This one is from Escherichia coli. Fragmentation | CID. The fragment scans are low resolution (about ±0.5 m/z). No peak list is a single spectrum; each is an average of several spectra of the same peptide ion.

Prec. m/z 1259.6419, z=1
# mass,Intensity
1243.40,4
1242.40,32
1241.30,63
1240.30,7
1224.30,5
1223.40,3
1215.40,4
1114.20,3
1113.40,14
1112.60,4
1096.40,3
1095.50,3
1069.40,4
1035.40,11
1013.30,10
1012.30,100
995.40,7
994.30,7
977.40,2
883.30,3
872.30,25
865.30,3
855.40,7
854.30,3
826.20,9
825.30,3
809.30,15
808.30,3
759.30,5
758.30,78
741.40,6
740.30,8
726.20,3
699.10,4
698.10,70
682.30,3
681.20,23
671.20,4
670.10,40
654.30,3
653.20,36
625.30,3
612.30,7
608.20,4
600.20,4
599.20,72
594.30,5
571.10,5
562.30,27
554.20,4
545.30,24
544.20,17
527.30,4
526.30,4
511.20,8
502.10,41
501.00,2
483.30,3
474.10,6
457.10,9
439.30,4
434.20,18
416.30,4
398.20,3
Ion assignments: 434.20 = y3, 562.30 = y4, 758.30 = y6, 872.30 = y7, 1035.40 = y8, 502.10 = b4, 599.20 = b5, 698.10 = b6, 826.20 = b7, 1012.30 = b8, 1113.40 = b9, 544.20 = y4-H2O, 681.20 = b6-NH3, 808.30 = b7-H2O, 809.30 = b7-NH3, 670.10 = a6, 600.20 = b5 13C, 682.30 = b6-NH3 13C, 699.10 = b6 13C, 759.30 = y6 13C, 1013.30 = b8 13C
Best match: Q[-17.0265]LYNPVQWTK
Confidence: 99%
Not ruled out: none
Modifications: cyclisation to pyroglutamate on Q1 | Calculated mass: 1258.6346 Da | Intensity explained: 64% | From protein: Malonyl CoA-acyl carrier protein transacylase (fabD, P0AAI9) | Location: 250-259 | Order not shown by the fragments: Q1-L2